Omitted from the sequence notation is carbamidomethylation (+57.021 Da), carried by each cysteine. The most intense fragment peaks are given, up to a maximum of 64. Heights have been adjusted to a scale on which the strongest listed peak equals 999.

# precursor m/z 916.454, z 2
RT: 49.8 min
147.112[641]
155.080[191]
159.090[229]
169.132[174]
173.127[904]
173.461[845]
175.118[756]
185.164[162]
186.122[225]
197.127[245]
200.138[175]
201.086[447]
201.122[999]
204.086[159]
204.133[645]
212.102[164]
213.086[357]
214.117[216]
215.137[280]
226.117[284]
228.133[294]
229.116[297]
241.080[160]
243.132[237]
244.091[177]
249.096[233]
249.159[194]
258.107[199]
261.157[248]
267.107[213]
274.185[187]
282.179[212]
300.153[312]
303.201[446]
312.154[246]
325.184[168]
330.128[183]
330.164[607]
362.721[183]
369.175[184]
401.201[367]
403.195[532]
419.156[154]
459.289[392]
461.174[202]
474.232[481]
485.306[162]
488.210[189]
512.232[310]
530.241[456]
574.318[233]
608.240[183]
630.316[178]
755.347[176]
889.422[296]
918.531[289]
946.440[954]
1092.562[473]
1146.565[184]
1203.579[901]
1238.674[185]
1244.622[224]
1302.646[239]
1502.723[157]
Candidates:
* SLEAEVGSIGGEEDGVVGK 99%
Mods: none
Molecular formula: C76H126N20O32
Matched intensity: 55%
Bond coverage: 13 of 18
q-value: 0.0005
Residues the ladder does not order: S1-L2, S8-I9, G11-E13, G15-V16
Fragment ions:
- 201.122: b2
- 946.440: y10
- 173.127: a2
- 1203.579: y13
- 204.133: y2
- 147.112: y1
- 330.164: b3
- 530.241: b5
- 201.086: EA internal
- 303.201: y3
- 459.289: y5
- 401.201: b4
- 300.153: AEV internal
- 512.232: b5-H2O
- 229.116: EV internal
- 889.422: y9
- 228.133: IGG internal
- 215.137: LE-CO internal
- 312.154: b3-H2O
- 1302.646: y14
- 243.132: LE internal
- 574.318: y6
- 186.122: y2-H2O
- 1146.565: y12
- 330.128: EAE internal
- 244.091: GGE internal
- 755.347: b8-H2O
- 1502.723: y16

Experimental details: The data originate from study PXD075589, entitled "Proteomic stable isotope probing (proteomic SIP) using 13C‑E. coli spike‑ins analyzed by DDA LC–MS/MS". The digest was prepared with trypsin. For these measurements the instrument was Orbitrap Fusion and fragmentation was done by HCD.